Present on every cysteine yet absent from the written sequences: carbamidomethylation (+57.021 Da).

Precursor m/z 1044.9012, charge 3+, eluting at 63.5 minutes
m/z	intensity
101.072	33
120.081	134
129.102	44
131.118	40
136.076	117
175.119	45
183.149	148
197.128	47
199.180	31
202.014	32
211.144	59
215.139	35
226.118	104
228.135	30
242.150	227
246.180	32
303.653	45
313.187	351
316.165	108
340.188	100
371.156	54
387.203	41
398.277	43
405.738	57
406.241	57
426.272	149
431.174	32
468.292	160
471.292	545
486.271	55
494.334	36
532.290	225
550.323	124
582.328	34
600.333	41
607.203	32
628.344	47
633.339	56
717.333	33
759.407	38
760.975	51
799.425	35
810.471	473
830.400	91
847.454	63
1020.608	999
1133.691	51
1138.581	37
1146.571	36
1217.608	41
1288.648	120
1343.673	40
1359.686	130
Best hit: LQALLGDNEKM(ox)NLSDVELIPLPLEPQVK
Estimated probability: 90%
Backbone bonds with an ion: 9 of 27; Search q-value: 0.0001; From protein: Phosphatidylinositol 3-kinase catalytic subunit type 3 (PIK3C3, Q8NEB9); Location: 573-600; Protein's organism: Homo sapiens; Observed mass: 3131.682 Da; Order not fixed by the main ion series: L1-Q2, L5-L18, P20-L21, P22-L23, P25-Q26, V27-K28
Fragment matches:
246.180  y2
471.292  y4
600.333  y5
810.471  y7
405.738  y7++
1020.608  y9
1133.691  y10
242.150  b2
313.187  b3
426.272  b4
129.102  y1-H2O
582.328  y5-H2O
398.277  a4
183.149  int IP-CO
211.144  int IP
226.118  int PQ
228.135  int NL
340.188  int PLE
431.174  int SDVE
550.323  int PLPLE
101.072  imm(Q)
406.241  y7++ isotope

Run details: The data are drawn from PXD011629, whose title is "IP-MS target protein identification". Antibody cross-linked to CNBr-activated Sepharose 4B, pull-down from membrane or nuclear extracts; target band excised from Coomassie-stained SDS-PAGE, in-gel digested; LC-MS/MS on Q Exactive or LTQ Orbitrap Velos. Recorded for this sample: material: SDS-PAGE gel band of immunoprecipitate; treatment: immunoprecipitation with monoclonal antibody; extract: antibody pull-down, in-gel digest. Protein digestion was performed with trypsin. Fragmentation was carried out by HCD.